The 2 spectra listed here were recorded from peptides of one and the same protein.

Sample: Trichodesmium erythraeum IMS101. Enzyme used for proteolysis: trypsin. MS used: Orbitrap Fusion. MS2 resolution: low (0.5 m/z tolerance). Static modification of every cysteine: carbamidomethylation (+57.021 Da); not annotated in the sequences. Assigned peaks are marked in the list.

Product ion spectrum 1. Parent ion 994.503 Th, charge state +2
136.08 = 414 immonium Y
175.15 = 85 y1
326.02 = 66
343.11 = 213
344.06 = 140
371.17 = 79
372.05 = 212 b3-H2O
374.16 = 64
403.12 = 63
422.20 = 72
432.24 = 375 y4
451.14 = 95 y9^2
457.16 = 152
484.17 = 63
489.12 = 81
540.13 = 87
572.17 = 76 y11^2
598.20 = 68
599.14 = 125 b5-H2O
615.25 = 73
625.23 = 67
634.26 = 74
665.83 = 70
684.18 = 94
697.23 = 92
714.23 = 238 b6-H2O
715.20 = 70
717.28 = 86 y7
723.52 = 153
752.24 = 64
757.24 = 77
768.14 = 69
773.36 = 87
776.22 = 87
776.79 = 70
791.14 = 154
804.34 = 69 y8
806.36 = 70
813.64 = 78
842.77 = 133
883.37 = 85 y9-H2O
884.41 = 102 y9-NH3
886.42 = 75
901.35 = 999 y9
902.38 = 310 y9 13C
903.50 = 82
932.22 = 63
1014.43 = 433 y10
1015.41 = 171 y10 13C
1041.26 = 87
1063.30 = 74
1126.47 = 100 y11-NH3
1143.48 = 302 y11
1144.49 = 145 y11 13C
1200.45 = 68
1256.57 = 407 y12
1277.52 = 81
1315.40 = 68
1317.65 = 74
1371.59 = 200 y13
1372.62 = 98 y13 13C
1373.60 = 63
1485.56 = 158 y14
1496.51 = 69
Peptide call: EPYLNDLELPSGLDSGLR
Reliability: near certain, 99%
Other possibilities: none

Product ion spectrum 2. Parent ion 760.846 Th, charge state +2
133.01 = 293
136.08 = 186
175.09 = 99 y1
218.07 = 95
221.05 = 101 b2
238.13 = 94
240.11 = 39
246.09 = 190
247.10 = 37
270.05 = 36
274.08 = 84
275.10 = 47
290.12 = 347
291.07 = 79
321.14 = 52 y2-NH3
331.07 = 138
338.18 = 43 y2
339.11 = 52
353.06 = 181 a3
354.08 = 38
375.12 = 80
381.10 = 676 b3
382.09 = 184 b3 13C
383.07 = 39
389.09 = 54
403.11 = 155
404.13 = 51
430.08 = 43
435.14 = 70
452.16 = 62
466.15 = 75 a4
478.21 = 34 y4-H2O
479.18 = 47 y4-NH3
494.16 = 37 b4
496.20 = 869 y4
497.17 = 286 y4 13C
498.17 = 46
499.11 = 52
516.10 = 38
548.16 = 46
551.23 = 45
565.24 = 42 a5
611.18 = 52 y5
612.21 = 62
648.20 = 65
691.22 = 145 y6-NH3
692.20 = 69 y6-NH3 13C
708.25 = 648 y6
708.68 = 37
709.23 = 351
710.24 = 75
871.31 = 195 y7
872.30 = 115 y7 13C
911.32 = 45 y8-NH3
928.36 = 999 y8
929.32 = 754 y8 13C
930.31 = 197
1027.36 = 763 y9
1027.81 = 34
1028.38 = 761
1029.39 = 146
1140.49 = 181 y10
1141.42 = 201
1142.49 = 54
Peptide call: YGCIVGYPDGTYR
Reliability: near certain, 99%
Other possibilities: none

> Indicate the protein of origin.
Carbohydrate-selective porin OprB (Tery_1234, Q116J0).

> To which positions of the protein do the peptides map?
YGCIVGYPDGTYR (140-152), EPYLNDLELPSGLDSGLR (571-588).

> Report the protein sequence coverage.
The peptides include 31 of the 639 residues of the protein (5%).